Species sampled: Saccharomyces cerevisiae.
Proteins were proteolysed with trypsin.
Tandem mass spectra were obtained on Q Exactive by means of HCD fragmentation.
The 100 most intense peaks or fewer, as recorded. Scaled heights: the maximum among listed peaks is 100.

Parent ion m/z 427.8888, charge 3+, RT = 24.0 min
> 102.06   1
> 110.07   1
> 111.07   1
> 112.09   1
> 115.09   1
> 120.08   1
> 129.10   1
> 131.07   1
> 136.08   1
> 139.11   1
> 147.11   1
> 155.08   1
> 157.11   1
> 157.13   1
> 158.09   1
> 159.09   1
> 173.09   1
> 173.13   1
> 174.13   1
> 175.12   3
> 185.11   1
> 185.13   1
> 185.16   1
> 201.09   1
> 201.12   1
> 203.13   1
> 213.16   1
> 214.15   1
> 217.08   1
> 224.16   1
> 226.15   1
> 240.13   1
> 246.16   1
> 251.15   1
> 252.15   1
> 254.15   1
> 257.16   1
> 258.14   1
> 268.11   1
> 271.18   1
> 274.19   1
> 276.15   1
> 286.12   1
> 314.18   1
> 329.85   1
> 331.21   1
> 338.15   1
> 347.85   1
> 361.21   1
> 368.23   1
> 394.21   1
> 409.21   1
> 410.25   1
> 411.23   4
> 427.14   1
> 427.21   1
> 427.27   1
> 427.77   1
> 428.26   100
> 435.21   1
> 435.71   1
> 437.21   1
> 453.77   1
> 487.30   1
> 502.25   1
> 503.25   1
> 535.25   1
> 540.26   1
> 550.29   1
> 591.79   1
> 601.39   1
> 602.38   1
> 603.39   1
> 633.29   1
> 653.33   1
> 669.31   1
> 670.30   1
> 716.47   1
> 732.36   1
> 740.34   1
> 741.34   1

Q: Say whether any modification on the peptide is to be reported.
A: No modifications to list.

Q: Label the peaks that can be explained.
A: 147.11 = y1 +K, 276.15 = y2 +E, 502.25 = y4 +PE, 633.29 = y5 +M, 732.36 = y6 +V, 435.21 = y7²⁺ +H, 535.25 = y9²⁺ +AE, 591.79 = y10²⁺ +I, 213.16 = b2 +VI, 550.29 = b5 +AEH, 129.10 = y1-H2O, 258.14 = y2-H2O, 185.16 = a2, 102.06 = immonium E, 110.07 = immonium H, 111.07 = immonium H 13C, 435.71 = y7²⁺ 13C

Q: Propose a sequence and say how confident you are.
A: VIAEHVMPEEK (confidence 99%)

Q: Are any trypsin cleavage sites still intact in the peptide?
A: It has none.

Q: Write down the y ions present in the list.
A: y1, y2, y4, y5, y6, y7, y9 and y10.